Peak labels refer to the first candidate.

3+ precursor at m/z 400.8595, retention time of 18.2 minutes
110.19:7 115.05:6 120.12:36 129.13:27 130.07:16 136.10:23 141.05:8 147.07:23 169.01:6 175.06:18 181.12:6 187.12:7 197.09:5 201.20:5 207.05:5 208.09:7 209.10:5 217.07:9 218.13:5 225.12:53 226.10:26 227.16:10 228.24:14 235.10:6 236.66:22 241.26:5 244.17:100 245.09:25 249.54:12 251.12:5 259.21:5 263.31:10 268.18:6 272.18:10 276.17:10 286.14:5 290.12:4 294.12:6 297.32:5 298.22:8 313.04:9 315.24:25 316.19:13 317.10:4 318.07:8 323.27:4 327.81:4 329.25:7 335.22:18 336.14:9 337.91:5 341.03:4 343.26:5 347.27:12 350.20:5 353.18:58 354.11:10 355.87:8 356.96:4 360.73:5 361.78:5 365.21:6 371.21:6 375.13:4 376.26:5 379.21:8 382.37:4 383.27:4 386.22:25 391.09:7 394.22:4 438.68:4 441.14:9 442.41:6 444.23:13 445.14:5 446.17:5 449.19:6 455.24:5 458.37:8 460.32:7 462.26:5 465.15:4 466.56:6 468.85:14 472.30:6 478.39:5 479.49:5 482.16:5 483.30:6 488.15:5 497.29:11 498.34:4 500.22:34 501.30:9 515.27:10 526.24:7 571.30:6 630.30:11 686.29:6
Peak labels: 244.17 [y2]; 353.18 [b3]; 225.12 [b2]; 120.12 [immonium F]; 500.22 [b4]; 129.13 [y1-H2O]; 315.24 [y3]; 386.22 [y4]; 147.07 [y1]; 630.30 [y6]; 497.29 [y5-H2O]; 354.11 [b3 M+1]; 515.27 [y5]; 501.30 [b4 M+1]; 686.29 [b6]; 571.30 [b5]; 197.09 [a2]; 498.34 [y5-H2O M+1]
Call: SHQFADEAAPK 0.99
Mods: none
Chemical formula: C52H77N15O18
Precursor error: -0.4 ppm
Matched intensity: 42%
Protein match: ATPase (N4G62_05950, A0ABU5LNQ4)
Stretches of unproven order: S1-H2

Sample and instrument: Species in the dataset: Rhizobium sp. Leaf68 and Sphingomonas sp. Leaf257. The protease here was trypsin. Measured on Orbitrap Fusion (HCD). MS2 resolution: low (0.5 m/z tolerance).